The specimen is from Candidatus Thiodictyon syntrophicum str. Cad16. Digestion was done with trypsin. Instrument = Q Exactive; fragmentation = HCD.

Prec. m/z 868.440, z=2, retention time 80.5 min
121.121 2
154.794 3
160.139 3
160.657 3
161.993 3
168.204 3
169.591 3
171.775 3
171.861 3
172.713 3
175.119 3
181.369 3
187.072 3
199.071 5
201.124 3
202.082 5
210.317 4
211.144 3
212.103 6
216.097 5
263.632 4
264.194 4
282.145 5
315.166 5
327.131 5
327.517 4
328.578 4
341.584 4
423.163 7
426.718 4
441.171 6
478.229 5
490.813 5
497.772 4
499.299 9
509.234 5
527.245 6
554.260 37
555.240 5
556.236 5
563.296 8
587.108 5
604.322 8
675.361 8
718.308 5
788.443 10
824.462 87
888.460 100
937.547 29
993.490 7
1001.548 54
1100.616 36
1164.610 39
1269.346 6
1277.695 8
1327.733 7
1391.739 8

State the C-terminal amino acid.
It is arginine (R).

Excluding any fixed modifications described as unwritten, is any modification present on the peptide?
Yes. Mods: oxidation on M14.

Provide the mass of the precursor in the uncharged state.
It comes to 1734.865 Da, via (m/z − 1.00728) × 2.

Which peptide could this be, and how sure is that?
EGASNLYLPLDQLM[+15.9949]R - 99%

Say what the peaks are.
888.46 = y7, 824.46 = y7-CH4SO, 1001.55 = y8, 1164.61 = y9, 554.26 = b6-H2O, 1100.62 = y9-CH4SO, 937.55 = y8-CH4SO, 499.30 = y4-CH4SO, 1277.70 = y10, 563.30 = y4, 1391.74 = y11, 1327.73 = y11-CH4SO, 441.17 = b5-H2O, 202.08 = int. SN, 478.23 = int. SNLY, 718.31 = b7-NH3, 216.10 = int. GAS, 555.24 = b6-NH3, 327.13 = b4-H2O, 315.17 = int. SNL, 175.12 = y1, 187.07 = b2, 211.14 = int. LP

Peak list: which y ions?
y1, y4, y7, y8, y9, y10 and y11.

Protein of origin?
Protein HflK (THSYN_15670, A0A2K8U9L2), residues 338 to 352.

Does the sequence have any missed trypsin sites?
Missed cleavages: none.